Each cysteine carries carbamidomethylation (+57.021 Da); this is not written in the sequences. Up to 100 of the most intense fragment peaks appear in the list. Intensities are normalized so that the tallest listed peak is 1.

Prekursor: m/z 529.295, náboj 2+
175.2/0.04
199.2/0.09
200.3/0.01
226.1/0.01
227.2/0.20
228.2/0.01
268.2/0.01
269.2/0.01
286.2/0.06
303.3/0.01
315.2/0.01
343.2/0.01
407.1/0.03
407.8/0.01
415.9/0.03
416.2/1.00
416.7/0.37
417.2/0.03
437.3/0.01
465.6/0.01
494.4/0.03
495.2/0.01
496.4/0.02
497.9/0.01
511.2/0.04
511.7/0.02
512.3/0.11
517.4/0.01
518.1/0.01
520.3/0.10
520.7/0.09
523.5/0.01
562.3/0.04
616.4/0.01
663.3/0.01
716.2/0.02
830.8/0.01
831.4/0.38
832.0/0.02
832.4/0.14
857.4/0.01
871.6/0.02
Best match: LLPATGETAGK
Estimated probability: 90%
Mods: none; Chemical formula: C46H80N12O16; Matched intensity: 60%; Taxon: Prymnesium parvum; Observed mass: 1056.575 Da
Fragment matches: y6 562.3, y9 831.4, y9^2+ 416.2, b2 227.2, b5 496.4, y9-18^2+ 407.1, a2 199.2, precursor-18^2+ 520.3

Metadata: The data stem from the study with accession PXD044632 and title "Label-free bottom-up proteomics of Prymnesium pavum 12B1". The sample material stems from Prymnesium parvum. Conditions of this sample: strain: 12B1; material: lyophilized cell pellet; extract: tryptic peptides (urea/SDS lysate). Proteolysis: trypsin. The fragmentation method was CID, and the measurements were made on Orbitrap Fusion. Fragment masses are of low resolution, good to about 0.5 m/z.